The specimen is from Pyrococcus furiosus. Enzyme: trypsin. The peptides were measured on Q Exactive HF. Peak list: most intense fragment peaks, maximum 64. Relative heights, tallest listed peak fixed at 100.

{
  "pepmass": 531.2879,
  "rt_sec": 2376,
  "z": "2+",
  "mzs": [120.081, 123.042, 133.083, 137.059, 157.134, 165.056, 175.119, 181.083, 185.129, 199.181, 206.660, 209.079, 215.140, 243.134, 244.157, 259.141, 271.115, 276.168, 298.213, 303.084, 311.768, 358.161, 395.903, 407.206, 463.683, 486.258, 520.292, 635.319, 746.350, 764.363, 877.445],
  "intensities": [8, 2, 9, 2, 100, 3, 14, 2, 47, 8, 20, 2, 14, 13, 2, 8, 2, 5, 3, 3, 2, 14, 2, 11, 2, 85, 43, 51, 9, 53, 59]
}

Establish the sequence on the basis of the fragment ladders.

The precursor sits at m/z 531.2879 with charge 2+, so the neutral mass is 1060.561 Da.

Reading the y ions from the C-terminus, with water plus a proton (19.018) as the start:
y1 175.119: +156.101 = R
y2 276.168: +101.049 = T
y3 407.206: +131.038 = M
y4 520.292: +113.086 = L/I
y5 635.319: +115.027 = D
y6 764.363: +129.044 = E
y7 877.445: +113.082 = L/I
Gap from the last y ion to MH+: 184.12 = a gap (could be A + L/I, in either order)

b-ion ladder, read starting at the N-terminus, from a single proton (1.007):
b2 185.129: +184.122 = a gap (could be A + L/I, in either order)
b3 298.213: +113.084 = L/I

These steps get as far as (184.122 Da)LEDLMTR, leaving the gaps open. L stands for leucine or isoleucine, which have the same mass.

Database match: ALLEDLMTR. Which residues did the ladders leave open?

AL weighs 184.121, for the gap of 184.122.
The whole peptide comes to 1060.559 Da, against 1060.561 measured.

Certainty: 99%
Matched peaks: 175.119 = y1+; 276.168 = y2+; 407.206 = y3+; 520.292 = y4+; 635.319 = y5+; 764.363 = y6+; 877.445 = y7+; 185.129 = b2+; 298.213 = b3+; 259.141 = y2-NH3+; 746.350 = y6-H2O+; 157.134 = a2+; 215.140 = LE-CO internal; 243.134 = LE internal; 358.161 = LED internal